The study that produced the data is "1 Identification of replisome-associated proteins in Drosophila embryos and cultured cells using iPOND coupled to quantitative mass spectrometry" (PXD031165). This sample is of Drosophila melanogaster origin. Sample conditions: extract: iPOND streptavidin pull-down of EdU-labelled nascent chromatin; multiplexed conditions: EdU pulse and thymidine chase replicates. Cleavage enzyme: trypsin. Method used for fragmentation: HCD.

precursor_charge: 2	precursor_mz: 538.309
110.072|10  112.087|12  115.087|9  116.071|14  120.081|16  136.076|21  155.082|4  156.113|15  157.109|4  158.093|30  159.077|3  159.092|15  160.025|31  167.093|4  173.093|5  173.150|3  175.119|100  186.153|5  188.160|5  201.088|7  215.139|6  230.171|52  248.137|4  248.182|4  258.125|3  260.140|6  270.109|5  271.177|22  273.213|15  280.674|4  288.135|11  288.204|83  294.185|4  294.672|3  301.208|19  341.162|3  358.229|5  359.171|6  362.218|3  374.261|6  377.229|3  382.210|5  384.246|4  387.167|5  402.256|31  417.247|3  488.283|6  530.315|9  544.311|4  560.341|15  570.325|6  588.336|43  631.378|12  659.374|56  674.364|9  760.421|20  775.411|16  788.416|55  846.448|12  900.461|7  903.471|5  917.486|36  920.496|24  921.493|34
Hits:
- [+229.1629]-ATWAELR (confident, 99%)
Mods: a TMT 6/10/11-plex tag on the N-terminus
Calculated mass: 1074.6025 Da
Cleavages seen: 6 of 6
Order not shown by the fragments: none
Annotated peaks:
110.072|10[?]  112.087|12[Imm-R-NH3]  115.087|9[?]  116.071|14[?]  120.081|16[?]  136.076|21[?]  155.082|4[?]  156.113|15[?]  157.109|4[y1-H2O]  158.093|30[y1-NH3]  159.077|3[?]  159.092|15[Imm-W]  160.025|31[?]  167.093|4[?]  173.093|5[internal AE-CO]  173.150|3[?]  175.119|100[y1]  186.153|5[?]  188.160|5[?]  201.088|7[internal AE]  215.139|6[?]  230.171|52[intact tag]  248.137|4[?]  248.182|4[?]  258.125|3[internal WA]  260.140|6[internal TW-CO]  270.109|5[?]  271.177|22[y2-NH3]  273.213|15[a1]  280.674|4[?]  288.135|11[internal TW]  288.204|83[y2]  294.185|4[?]  294.672|3[?]  301.208|19[b1]  341.162|3[internal TWA-H2O]  358.229|5[?]  359.171|6[internal TWA]  362.218|3[?]  374.261|6[a2]  377.229|3[?]  382.210|5[?]  384.246|4[b2-H2O]  387.167|5[internal WAE]  402.256|31[b2]  417.247|3[y3]  488.283|6[y4]  530.315|9[?]  544.311|4[?]  560.341|15[a3]  570.325|6[b3-H2O]  588.336|43[b3]  631.378|12[a4]  659.374|56[b4]  674.364|9[y5]  760.421|20[a5]  775.411|16[y6]  788.416|55[b5]  846.448|12[?]  900.461|7[?]  903.471|5[?]  917.486|36[?]  920.496|24[?]  921.493|34[?]